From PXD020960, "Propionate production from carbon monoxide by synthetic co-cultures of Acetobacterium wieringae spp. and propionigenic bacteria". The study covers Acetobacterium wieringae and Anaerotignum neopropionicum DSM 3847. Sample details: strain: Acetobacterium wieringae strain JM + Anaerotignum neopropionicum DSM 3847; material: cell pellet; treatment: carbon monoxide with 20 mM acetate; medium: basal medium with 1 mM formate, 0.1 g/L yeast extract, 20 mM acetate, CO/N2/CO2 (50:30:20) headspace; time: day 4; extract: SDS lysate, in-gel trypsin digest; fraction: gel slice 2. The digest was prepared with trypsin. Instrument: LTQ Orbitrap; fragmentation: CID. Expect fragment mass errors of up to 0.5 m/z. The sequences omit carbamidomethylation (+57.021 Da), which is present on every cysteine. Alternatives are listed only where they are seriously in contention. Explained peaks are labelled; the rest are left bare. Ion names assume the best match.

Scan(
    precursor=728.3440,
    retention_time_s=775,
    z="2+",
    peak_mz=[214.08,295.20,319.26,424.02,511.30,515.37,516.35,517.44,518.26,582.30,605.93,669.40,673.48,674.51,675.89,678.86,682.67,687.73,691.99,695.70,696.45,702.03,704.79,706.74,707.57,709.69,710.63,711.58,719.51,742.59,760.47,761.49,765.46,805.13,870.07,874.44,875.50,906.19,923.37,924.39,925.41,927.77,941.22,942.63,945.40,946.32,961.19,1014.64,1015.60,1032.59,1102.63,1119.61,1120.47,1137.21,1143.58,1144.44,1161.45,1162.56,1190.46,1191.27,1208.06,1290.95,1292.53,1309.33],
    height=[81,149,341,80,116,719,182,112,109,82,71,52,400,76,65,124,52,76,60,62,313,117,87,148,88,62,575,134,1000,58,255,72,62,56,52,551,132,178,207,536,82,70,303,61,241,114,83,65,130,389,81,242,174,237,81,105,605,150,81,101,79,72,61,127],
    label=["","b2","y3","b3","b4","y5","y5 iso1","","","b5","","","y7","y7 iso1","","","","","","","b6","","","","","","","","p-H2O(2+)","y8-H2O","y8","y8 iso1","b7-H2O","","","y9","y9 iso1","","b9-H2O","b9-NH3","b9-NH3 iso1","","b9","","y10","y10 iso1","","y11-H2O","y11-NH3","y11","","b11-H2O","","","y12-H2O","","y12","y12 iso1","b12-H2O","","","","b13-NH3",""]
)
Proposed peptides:
* FM[Oxidation]ESANSGTPVATK | very high, 99%
Mods: oxidation on M2
Theoretical neutral mass: 1454.6711 Da
Mass error: +1.6 ppm
Explained intensity: 69%
Backbone bonds with an ion: 8 of 13
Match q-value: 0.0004
Precursor neutral mass: 1454.673 Da
Cleavage: one end was not made by the enzyme